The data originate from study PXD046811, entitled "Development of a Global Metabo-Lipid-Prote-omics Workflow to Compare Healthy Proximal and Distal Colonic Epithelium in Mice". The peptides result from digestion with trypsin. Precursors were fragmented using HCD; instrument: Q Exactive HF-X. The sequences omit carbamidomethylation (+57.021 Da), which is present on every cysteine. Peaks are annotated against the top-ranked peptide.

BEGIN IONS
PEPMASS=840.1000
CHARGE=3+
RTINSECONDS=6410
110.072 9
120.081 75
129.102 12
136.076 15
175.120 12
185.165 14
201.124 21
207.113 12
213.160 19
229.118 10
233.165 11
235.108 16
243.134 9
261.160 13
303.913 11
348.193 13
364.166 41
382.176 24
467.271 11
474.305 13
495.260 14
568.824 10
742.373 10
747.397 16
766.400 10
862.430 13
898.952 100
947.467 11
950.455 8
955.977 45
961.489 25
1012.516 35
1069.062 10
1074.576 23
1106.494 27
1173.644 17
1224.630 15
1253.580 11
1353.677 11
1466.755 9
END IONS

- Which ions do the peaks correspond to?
  imm. H = 110.07, imm. F = 120.08, y1 = 175.12, VI-CO internal = 185.17, LS internal = 201.12, a2 = 207.11, VI internal = 213.16, FL-CO internal = 233.17, b2 = 235.11, FL internal = 261.16, SFL internal = 348.19, b3-H2O = 364.17, b3 = 382.18, y4 = 474.31, b4 = 495.26, y7 = 747.40, y8 = 862.43, y16^2+ = 898.95, y17-NH3^2+ = 947.47, y17^2+ = 955.98, y9 = 961.49, y18^2+ = 1012.52, y19^2+ = 1069.06, y10 = 1074.58, y11 = 1173.64

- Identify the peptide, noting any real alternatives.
  FSFLLNPQCTHVIVDSADVLSR
Posterior probability: 99%

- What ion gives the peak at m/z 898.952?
  You are looking at y16^2+ at m/z 898.952, which corresponds to the last 16 residues (PQCTHVIVDSADVLSR), charge 2+.

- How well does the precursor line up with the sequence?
  +3.8 ppm, based on a calculated m/z of 840.0968.